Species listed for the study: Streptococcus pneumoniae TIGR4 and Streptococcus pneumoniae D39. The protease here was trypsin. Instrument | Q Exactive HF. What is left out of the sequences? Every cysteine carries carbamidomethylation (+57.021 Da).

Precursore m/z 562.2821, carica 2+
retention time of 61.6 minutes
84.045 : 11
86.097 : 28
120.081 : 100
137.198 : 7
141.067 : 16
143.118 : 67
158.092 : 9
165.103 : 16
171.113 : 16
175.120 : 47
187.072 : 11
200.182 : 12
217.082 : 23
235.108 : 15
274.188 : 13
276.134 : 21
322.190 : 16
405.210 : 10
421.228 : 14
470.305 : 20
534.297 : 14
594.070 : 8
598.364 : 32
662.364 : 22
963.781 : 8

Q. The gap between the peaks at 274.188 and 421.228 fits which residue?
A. Gap 147.040: methionine (M) with oxidation, residue mass 147.035.

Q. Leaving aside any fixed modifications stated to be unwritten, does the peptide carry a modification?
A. Modified: yes (oxidation on M7).

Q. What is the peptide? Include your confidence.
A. {"ADFQQIM[+15.9949]VR": "99%"}

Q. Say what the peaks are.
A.
- imm. Q-NH3, 84.045
- imm. L/I, 86.097
- imm. F, 120.081
- y1-NH3, 158.092
- y1, 175.120
- b2, 187.072
- y2, 274.188
- FQ internal, 276.134
- y3, 421.228
- y5-CH4SO, 598.364
- y5, 662.364